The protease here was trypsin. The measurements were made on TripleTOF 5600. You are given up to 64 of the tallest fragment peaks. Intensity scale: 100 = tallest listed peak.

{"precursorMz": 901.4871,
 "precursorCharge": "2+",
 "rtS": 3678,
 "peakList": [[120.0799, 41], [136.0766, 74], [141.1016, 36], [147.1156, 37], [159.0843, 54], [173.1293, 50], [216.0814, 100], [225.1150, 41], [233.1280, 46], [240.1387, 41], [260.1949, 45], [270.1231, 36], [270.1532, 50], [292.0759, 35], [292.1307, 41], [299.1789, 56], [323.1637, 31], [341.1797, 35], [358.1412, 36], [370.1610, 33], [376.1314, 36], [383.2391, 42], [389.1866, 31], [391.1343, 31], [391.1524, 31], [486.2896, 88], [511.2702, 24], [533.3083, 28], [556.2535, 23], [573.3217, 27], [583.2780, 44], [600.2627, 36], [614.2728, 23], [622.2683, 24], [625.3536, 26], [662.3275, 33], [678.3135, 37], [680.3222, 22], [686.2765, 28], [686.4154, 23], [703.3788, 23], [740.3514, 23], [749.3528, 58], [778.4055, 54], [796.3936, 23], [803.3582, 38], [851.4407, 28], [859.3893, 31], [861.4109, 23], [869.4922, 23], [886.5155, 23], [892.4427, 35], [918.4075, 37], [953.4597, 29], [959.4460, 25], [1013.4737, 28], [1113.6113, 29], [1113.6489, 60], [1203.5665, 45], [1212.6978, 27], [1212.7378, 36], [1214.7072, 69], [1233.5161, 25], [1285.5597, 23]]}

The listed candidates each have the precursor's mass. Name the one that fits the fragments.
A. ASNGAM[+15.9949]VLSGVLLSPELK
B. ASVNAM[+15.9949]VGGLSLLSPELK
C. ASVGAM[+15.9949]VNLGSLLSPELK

(B)
b and y ions that find a matching peak: 5 for A, 9 for B and 6 for C.

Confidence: very high, 99%
Labelled peaks: 147.1156 = y1+; 240.1387 = b3-H2O+; 260.1949 = y2+; 486.2896 = y4+; 573.3217 = y5+; 686.4154 = y6+; 803.3582 = b9+; 869.4922 = y8-NH3+; 886.5155 = y8+; 1113.6489 = y11+; 1212.7378 = y12+